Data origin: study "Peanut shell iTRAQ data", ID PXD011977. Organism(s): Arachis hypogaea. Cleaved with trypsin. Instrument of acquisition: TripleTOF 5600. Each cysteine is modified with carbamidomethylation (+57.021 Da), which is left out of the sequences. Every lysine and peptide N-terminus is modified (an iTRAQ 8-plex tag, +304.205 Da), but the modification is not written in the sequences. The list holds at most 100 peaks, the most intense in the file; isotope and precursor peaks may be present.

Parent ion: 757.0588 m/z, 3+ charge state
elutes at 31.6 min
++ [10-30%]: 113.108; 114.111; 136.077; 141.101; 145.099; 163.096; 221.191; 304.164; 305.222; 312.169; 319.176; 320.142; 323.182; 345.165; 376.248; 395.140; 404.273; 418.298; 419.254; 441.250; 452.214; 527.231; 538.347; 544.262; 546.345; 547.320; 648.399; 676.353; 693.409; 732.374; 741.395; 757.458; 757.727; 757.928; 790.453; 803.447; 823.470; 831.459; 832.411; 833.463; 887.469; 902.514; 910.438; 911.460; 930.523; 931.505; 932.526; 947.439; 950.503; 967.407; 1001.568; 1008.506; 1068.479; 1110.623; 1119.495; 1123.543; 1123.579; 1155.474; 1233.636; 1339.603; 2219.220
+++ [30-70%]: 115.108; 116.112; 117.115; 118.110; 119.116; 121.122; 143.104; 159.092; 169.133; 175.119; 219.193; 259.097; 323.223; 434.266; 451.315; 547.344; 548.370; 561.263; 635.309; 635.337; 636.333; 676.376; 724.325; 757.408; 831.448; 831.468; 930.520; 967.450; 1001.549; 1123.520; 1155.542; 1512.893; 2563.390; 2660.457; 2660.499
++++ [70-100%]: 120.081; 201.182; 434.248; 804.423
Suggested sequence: NSEPVVALSTGWYNQGSR
Posterior probability: 0.99
Modifications: only the fixed ones; Elemental formula: C92[13C]7H153N28[15N]O32; Calculated monoisotopic mass: 2268.1442 Da; Explained intensity: 26%; Observed mass: 2268.155 Da; Residues the ladder does not order: S2-E3, L8-S9, G11-W12, N14-Q15, G16-S17
Fragment matches:
* 117.12 = reporter
* 967.45 = y(8)
* 119.12 = reporter
* 930.52 = b(6)
* 115.11 = reporter
* 175.12 = y(1)
* 724.33 = y(6)
* 1001.55 = b(7)
* 121.12 = reporter
* 831.45 = b(5)
* 635.34 = b(3)
* 118.11 = reporter
* 116.11 = reporter
* 561.26 = y(5)
* 159.09 = immonium W
* 113.11 = reporter
* 732.37 = b(4)
* 136.08 = immonium Y
* 114.11 = reporter
* 1068.48 = y(9)
* 419.25 = b(1)
* 319.18 = y(3)